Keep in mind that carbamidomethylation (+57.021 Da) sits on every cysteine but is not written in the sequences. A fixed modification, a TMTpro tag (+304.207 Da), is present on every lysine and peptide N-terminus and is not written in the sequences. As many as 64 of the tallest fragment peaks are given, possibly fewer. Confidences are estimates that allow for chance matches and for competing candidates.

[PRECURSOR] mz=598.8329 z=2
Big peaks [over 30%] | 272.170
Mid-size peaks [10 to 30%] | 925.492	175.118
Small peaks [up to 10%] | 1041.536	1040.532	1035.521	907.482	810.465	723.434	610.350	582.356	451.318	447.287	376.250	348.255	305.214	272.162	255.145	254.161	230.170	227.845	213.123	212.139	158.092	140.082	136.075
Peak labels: {"136.08": "Imm-Y", "158.09": "y1-NH3", "175.12": "y1", "254.16": "y2-H2O", "255.15": "y2-NH3", "272.17": "y2", "305.21": "whole tag", "348.26": "a1", "376.25": "b1", "447.29": "b2", "582.36": "a3", "610.35": "b3", "723.43": "b4", "810.47": "b5", "907.48": "b6-H2O", "925.49": "b6"}
Possible peptides:
- AAYLSDPR (99%)
PTMs: only the fixed ones
Molecular formula: C47[13C]7H86N12[15N]2O16
Theoretical neutral mass: 1195.6522 Da
Precursor mass error: -0.8 ppm
Backbone bonds with an ion: 7 of 7
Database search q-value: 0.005
From protein: DNA-dependent protein kinase catalytic subunit (PRKDC, P78527)
Taxon: Homo sapiens
Order not fixed by the main ion series: none

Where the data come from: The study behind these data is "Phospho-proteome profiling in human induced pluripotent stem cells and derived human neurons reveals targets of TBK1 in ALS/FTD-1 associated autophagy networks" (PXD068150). Organism(s): Homo sapiens. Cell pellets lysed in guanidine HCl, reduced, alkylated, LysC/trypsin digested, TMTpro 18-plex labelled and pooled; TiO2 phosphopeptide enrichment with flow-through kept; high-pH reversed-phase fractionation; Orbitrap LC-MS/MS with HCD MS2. Protein cleavage by trypsin. Fragmentation: HCD.